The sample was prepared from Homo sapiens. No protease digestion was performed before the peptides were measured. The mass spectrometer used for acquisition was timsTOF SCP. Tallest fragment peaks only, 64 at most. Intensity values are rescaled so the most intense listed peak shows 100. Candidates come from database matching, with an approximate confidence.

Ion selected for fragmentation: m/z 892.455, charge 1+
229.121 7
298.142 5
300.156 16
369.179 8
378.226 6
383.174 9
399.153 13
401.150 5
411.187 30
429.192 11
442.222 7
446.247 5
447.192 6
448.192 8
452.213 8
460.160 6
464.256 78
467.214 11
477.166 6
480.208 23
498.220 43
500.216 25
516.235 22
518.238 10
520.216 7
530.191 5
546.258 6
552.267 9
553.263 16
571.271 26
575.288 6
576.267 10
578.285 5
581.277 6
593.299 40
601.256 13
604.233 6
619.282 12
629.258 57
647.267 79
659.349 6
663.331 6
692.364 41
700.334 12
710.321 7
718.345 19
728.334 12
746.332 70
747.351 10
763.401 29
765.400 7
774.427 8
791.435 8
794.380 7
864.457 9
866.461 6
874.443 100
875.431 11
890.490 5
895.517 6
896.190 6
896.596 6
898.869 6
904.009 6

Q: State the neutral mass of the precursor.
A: Subtract 1.00728 from the m/z and multiply the result by 1: 891.448 Da.

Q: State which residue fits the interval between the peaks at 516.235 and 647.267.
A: For a gap of 131.032, the match is methionine (M), with residue mass 131.040.

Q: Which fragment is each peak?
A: 464.256 (y4); 593.299 (y5); 692.364 (y6); 763.401 (y7); 300.156 (b3); 429.192 (b4); 516.235 (b5); 647.267 (b6); 746.332 (b7); 446.247 (y4-H2O); 575.288 (y5-H2O); 576.267 (y5-NH3); 411.187 (b4-H2O); 498.220 (b5-H2O); 629.258 (b6-H2O); 728.334 (b7-H2O); 619.282 (a6); 718.345 (a7); 874.443 (p-H2O); 875.431 (p-NH3); 229.121 (int. VE); 447.192 (int. VESM)

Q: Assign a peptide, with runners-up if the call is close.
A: EAVESMVK
Estimated probability: 0.99

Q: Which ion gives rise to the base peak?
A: The ion p-H2O accounts for m/z 874.443: the whole peptide after loss of water.

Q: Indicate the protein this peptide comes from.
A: Protein FAM136A (FAM136A, Q96C01), residues 11 to 18.

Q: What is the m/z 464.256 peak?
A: Ion y4 is the peak at m/z 464.256: the last 4 residues (SMVK), charge 1+.

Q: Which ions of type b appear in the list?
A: b3, b4, b5, b6 and b7.